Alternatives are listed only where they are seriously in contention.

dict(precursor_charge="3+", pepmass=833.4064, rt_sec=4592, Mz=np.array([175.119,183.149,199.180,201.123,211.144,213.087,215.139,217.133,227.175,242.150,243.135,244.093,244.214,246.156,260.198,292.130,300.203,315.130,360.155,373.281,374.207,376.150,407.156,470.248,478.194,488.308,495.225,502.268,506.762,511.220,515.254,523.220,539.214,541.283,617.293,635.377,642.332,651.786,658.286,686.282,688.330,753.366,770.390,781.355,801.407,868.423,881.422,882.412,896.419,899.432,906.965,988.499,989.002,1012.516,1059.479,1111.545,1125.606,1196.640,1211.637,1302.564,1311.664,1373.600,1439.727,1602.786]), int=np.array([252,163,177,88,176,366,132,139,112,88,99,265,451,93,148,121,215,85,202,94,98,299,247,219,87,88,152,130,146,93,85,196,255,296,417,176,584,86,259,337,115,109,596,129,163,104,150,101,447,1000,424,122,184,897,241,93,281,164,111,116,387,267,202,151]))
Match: FPDYYPLYQDALLEQTASHAR, 98%
PTMs: none
Chemical formula: C115H164N28O35
Monoisotopic mass: 2497.1914 Da
Matched intensity: 85%
From protein: CXXC-rich protein (EHI_111990, C4M7I1)
Observed mass: 2497.197 Da
Order not fixed by the main ion series: F1-D3, P6-L7, S18-H19
Peak identities:
| m/z | ion |
|---|---|
| 175.119 | y_1 |
| 183.149 | int(PL-CO) |
| 199.180 | int(LL-CO) |
| 211.144 | int(PL) |
| 213.087 | int(PD) |
| 215.139 | int(LE-CO) |
| 217.133 | a_2 |
| 227.175 | int(LL) |
| 243.135 | int(LE) |
| 244.093 | int(QD) |
| 246.156 | y_2 |
| 292.130 | int(YQ) |
| 315.130 | int(QDA) |
| 360.155 | b_3 |
| 374.207 | int(YPL) |
| 376.150 | int(PDY) |
| 407.156 | int(YQD) |
| 470.248 | y_4 |
| 478.194 | int(YQDA) |
| 495.225 | a_4 |
| 502.268 | int(PLYQ) |
| 506.762 | y_9++ |
| 523.220 | b_4 |
| 539.214 | int(PDYY) |
| 541.283 | y_5 |
| 617.293 | int(PLYQD) |
| 642.332 | y_6 |
| 658.286 | a_5 |
| 686.282 | b_5 |
| 688.330 | int(PLYQDA) |
| 753.366 | y_7-NH3 |
| 770.390 | y_7 |
| 868.423 | a_7 |
| 881.422 | y_8-H2O |
| 882.412 | y_8-NH3 |
| 896.419 | b_7 |
| 899.432 | y_8 |
| 906.965 | y_16++ |
| 988.499 | y_17++ |
| 989.002 | y_17++ M+1 |
| 1012.516 | y_9 |
| 1059.479 | b_8 |
| 1125.606 | y_10 |
| 1196.640 | y_11 |
| 1302.564 | b_10 |
| 1311.664 | y_12 |
| 1373.600 | b_11 |
| 1439.727 | y_13 |
| 1602.786 | y_14 |

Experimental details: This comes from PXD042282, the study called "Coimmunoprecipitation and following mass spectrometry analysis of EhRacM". The biological material was derived from Entamoeba histolytica HM-1:IMSS. Conditions of this sample: strain: HM-1:IMSS; material: trophozoites; genotype: HA-EhRacM overexpression; treatment: DSP crosslinking; medium: BIS medium; extract: anti-HA co-immunoprecipitation eluate. Protein cleavage by trypsin. Instrument of acquisition: Orbitrap Fusion Lumos.